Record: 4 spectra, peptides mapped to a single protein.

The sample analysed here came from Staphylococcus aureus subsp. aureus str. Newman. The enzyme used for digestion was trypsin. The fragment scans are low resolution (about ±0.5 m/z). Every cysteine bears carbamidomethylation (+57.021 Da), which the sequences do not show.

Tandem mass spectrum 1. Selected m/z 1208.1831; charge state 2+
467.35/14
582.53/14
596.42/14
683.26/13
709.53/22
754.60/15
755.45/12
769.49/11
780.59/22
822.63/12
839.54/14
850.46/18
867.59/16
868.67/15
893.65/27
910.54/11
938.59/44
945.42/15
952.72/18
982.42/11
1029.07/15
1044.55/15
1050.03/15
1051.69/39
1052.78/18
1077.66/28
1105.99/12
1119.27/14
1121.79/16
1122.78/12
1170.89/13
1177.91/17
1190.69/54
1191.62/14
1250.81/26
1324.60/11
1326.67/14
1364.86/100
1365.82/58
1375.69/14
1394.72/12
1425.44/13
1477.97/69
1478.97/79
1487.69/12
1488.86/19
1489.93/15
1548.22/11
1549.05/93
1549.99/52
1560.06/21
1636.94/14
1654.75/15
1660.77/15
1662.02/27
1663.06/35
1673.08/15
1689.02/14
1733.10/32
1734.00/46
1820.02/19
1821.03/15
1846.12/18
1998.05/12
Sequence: VVQDQIALAINEEVLALEAAGIK(+8.01) 0.99
Peak annotations: 467.35 -> y5; 596.42 -> y6; 683.26 -> y13²⁺; 709.53 -> y7; 754.60 -> b7; 780.59 -> y8; 839.54 -> a8; 867.59 -> b8; 893.65 -> y9; 910.54 -> a9; 938.59 -> b9; 1051.69 -> b10; 1052.78 -> b10 isotope; 1121.79 -> y11; 1122.78 -> y11 isotope; 1250.81 -> y12; 1364.86 -> y13; 1365.82 -> y13 isotope; 1477.97 -> y14; 1478.97 -> y14 isotope; 1549.05 -> y15; 1549.99 -> y15 isotope; 1662.02 -> y16; 1663.06 -> y16 isotope; 1689.02 -> b16-H2O; 1733.10 -> y17; 1820.02 -> b17; 1821.03 -> b17 isotope; 1846.12 -> y18

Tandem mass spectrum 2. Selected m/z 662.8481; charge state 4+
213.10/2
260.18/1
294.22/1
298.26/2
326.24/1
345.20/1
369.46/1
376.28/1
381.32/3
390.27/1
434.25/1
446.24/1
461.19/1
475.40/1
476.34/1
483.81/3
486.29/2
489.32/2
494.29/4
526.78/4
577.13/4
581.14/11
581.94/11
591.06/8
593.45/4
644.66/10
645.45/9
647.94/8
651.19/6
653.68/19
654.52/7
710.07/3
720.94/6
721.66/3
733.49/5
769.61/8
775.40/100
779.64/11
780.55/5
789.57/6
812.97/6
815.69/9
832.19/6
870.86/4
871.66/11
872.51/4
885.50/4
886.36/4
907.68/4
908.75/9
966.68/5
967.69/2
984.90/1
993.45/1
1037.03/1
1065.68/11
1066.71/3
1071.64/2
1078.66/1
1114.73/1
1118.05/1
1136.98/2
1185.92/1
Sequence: (+26.02)-EGLPLRSEYHEQYLKDAVLSFK 0.85
Peak annotations: 213.10 -> b2; 298.26 -> a3; 381.32 -> y3; 494.29 -> y4; 581.14 -> y14³⁺; 593.45 -> y5; 720.94 -> y12²⁺; 733.49 -> b12²⁺; 775.40 -> y19³⁺; 779.64 -> y7 or b7; 789.57 -> y13²⁺; 832.19 -> y21³⁺; 907.68 -> y8; 908.75 -> b8

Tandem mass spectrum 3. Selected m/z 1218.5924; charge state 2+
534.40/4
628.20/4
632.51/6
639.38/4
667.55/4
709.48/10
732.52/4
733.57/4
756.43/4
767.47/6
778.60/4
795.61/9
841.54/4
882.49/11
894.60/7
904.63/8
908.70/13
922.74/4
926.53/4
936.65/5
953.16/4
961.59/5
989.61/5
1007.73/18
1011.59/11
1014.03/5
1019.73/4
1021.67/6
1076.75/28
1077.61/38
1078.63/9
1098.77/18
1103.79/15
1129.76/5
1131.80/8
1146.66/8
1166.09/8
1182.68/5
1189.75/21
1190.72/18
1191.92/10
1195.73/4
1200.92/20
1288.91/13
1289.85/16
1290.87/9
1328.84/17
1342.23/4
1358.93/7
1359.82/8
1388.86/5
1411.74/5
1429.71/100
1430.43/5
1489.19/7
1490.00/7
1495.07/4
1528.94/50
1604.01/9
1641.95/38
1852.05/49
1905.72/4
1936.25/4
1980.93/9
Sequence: IQVDEPILVTDDSESYENITR 0.99
Peak annotations: 632.51 -> y5; 795.61 -> y6 or b7; 882.49 -> y7; 908.70 -> b8; 926.53 -> y16²⁺; 989.61 -> b9-H2O; 1007.73 -> b9; 1011.59 -> y8; 1098.77 -> y9; 1195.73 -> y10-H2O; 1328.84 -> y11; 1411.74 -> y12-H2O; 1429.71 -> y12; 1528.94 -> y13; 1641.95 -> y14; 1852.05 -> y16; 1980.93 -> y17

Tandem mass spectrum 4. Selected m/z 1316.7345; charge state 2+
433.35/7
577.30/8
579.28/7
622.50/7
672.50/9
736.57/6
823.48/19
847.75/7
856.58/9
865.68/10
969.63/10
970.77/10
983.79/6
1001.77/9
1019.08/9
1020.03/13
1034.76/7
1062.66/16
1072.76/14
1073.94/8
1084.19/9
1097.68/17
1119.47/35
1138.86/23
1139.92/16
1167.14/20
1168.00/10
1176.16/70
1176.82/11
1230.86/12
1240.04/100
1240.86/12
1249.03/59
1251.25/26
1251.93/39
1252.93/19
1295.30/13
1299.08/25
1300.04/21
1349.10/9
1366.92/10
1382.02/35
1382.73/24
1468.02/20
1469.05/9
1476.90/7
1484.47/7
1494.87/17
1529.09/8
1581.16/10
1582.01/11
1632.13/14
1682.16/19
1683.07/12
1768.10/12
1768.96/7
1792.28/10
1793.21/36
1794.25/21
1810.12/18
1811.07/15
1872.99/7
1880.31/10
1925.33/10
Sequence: ISK(+8.01)EELDQTLTDLHK(+8.01)ENLLLQK(+8.01) 0.99
Peak annotations: 622.50 -> y5; 736.57 -> y6; 823.48 -> b7; 847.75 -> y7-H2O; 865.68 -> y7; 983.79 -> y8-H2O; 1001.77 -> y8; 1020.03 -> y17²⁺; 1034.76 -> b9-H2O; 1062.66 -> b18²⁺; 1084.19 -> y18²⁺; 1119.47 -> b19²⁺; 1138.86 -> y9; 1139.92 -> y9 isotope; 1240.04 -> b21²⁺; 1251.93 -> y10; 1252.93 -> y10 isotope; 1366.92 -> y11; 1382.02 -> b12; 1468.02 -> y12; 1469.05 -> y12 isotope; 1476.90 -> b13-H2O; 1494.87 -> b13; 1581.16 -> y13; 1582.01 -> y13 isotope; 1682.16 -> y14; 1683.07 -> y14 isotope; 1768.10 -> b15; 1768.96 -> b15 isotope; 1793.21 -> y15-NH3; 1794.25 -> y15-NH3 isotope; 1810.12 -> y15; 1811.07 -> y15 isotope; 1925.33 -> y16

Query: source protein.
5-methyltetrahydropteroyltriglutamate--homocysteine methyltransferase (metE, A6QE38).

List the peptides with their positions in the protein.
ISKEELDQTLTDLHKENLLLQK (32-53), IQVDEPILVTDDSESYENITR (198-218), VVQDQIALAINEEVLALEAAGIK (561-583), EGLPLRSEYHEQYLKDAVLSFK (594-615).

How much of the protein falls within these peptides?
The peptides include 88 of the 742 residues of the protein (12%).